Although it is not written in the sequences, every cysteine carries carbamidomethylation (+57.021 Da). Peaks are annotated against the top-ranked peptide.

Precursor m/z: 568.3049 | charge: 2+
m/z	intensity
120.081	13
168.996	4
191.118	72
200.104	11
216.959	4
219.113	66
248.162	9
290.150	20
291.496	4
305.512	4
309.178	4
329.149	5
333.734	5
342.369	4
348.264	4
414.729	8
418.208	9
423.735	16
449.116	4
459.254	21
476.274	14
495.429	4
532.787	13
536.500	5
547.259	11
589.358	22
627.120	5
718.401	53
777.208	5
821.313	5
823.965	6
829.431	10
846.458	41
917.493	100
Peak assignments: y2+ = 248.16; y3+ = 476.27; y4+ = 589.36; y5+ = 718.40; y6+ = 846.46; y6++ = 423.74; y7+ = 917.49; y7++ = 459.25; y8++ = 532.79; b2+ = 219.11; b3+ = 290.15; b4+ = 418.21; b5+ = 547.26; y6-NH3+ = 829.43; y6-H2O++ = 414.73; a2+ = 191.12; int(AQ) = 200.10; int(AQE) = 329.15; imm(F) = 120.08
Best match: AFAQEIK[+100.0160]TK
Confidence: about even, 55%
Alternative assignments: AFAQEIKTK[+100.0160], about even, 45%
The doubt is over which residue is modified.
Observed mass: 1134.595 Da

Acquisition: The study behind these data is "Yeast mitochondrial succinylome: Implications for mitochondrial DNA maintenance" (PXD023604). Sample: Saccharomyces cerevisiae. Sample details: material: mitochondria (mitoplasts); genotype: wild type; extract: anti-succinyllysine enrichment. The enzyme used for digestion was trypsin. The peptide ions were fragmented by HCD; the mass spectrometer was LTQ Orbitrap Elite.